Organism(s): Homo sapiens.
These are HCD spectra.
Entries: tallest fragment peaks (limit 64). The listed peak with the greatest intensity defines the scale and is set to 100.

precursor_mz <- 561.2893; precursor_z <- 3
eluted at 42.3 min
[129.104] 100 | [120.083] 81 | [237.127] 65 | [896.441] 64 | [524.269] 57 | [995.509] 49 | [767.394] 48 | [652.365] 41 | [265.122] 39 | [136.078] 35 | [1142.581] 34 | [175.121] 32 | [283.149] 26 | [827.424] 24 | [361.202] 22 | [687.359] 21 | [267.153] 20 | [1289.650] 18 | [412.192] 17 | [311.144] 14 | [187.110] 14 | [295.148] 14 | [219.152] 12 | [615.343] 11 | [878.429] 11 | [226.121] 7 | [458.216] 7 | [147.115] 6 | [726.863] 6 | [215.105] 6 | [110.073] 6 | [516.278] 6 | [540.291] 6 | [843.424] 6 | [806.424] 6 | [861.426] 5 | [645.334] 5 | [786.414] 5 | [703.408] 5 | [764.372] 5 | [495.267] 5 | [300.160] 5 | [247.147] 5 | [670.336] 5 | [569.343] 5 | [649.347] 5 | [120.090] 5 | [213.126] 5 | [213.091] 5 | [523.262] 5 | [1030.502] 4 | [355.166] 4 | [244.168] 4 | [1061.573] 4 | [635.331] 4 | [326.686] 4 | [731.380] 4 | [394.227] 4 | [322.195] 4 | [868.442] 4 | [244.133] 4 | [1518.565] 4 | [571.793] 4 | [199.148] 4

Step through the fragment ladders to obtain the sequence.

The precursor ion at m/z 561.2893 carries charge 3+, so its neutral mass is 1680.846 Da.

Reading from the C-terminal end, the y series starts at water plus a proton (19.018):
y1 175.121: +156.103 = R
y2 361.202: +186.081 = W
y3 524.269: +163.067 = Y
y4 652.365: +128.096 = K
y5 767.394: +115.029 = D
y6 896.441: +129.047 = E
y7 995.509: +99.068 = V
y8 1142.581: +147.072 = F
y9 1289.650: +147.069 = F
Difference between MH+ and the last y ion: 392.20 = residues not identified by this step

Beginning at a proton (1.007), read the b ions from the N-terminus:
b? 540.291: +539.284 = residues not identified by this step
b? 687.359: +147.068 = F
b? 1030.502: +343.143 = residues not identified by this step

So far the sequence reads [392.20]FFVEDKYWR, with masses in place of the unread parts.

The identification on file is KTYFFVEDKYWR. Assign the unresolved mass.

392.20: KTY, 392.206 by calculation
Its calculated mass is 1680.830 Da, and the precursor gives 1680.846.

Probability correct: 99%
Labelled peaks: 120.083: immonium F; 136.078: immonium Y; 175.121: y1; 213.126: b2-NH3; 219.152: internal FV-CO; 237.127: internal TY-CO; 244.133: internal DK; 247.147: internal FV; 265.122: internal TY; 267.153: internal FF-CO; 283.149: internal YF-CO; 295.148: internal FF; 311.144: internal YF; 326.686: y4^2; 361.202: y2; 412.192: internal TYF; 458.216: internal YFF; 523.262: b4-NH3; 524.269: y3; 540.291: b4; 571.793: y8^2; 645.334: y9^2; 652.365: y4; 670.336: b5-NH3; 687.359: b5; 726.863: y10^2; 767.394: y5; 878.429: y6-H2O; 896.441: y6; 995.509: y7; 1030.502: b8; 1142.581: y8; 1289.650: y9